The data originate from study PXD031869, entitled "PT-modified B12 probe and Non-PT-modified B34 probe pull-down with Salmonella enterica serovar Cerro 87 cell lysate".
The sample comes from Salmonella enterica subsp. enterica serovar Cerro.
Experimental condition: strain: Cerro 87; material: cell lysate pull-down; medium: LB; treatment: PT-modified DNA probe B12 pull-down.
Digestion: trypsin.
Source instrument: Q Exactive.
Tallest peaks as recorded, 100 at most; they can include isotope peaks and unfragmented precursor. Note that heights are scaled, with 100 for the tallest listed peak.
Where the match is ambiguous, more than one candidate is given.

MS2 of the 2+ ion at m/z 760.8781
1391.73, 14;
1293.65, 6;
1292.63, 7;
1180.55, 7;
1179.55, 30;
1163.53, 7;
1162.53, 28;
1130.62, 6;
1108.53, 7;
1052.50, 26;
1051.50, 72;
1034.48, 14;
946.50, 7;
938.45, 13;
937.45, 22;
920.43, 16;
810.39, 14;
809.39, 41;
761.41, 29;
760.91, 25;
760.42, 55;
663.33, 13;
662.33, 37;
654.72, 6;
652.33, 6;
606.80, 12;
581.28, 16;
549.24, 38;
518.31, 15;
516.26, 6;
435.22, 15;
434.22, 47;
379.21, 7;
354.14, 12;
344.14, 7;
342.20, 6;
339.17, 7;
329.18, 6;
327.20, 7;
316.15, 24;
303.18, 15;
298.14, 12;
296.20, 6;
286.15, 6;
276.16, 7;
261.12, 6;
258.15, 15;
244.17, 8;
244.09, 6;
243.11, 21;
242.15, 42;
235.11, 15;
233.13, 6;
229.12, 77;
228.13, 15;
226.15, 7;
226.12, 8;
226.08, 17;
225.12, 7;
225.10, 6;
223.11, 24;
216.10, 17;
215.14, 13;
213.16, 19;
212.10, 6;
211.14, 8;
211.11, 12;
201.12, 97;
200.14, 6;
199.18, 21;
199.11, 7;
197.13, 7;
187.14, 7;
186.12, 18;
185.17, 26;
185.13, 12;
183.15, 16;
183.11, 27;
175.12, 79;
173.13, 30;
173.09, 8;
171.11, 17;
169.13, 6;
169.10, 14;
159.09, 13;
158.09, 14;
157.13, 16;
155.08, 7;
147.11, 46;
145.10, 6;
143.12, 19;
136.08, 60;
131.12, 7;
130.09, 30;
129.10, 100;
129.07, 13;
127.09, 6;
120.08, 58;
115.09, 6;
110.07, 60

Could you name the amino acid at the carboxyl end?
Arginine (R).

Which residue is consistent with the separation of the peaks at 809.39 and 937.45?
Gap: 128.06 | Match: glutamine (Q) | Residue mass: 128.06

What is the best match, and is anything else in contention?
EVIQNQFLDMQR - 99%

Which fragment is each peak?
201.12 -> a2; 175.12 -> y1; 229.12 -> b2; 1051.50 -> y8; 120.08 -> immonium F; 434.22 -> y3; 242.15 -> IQ internal; 809.39 -> y6; 549.24 -> y4; 662.33 -> y5; 1179.55 -> y9; 1162.53 -> y9-NH3; 1052.50 -> y8 M+1; 185.17 -> VI-CO internal; 937.45 -> y7; 243.11 -> QN internal; 213.16 -> VI internal; 920.43 -> y7-NH3; 581.28 -> y9-H2O++; 435.22 -> y3 M+1; 303.18 -> y2; 1034.48 -> y8-NH3; 1391.73 -> y11; 810.39 -> y6 M+1; 158.09 -> y1-NH3; 938.45 -> y7 M+1; 663.33 -> y5 M+1; 211.11 -> b2-H2O; 1163.53 -> y9-NH3 M+1; 1180.55 -> y9 M+1; 1292.63 -> y10; 342.20 -> b3; 286.15 -> y2-NH3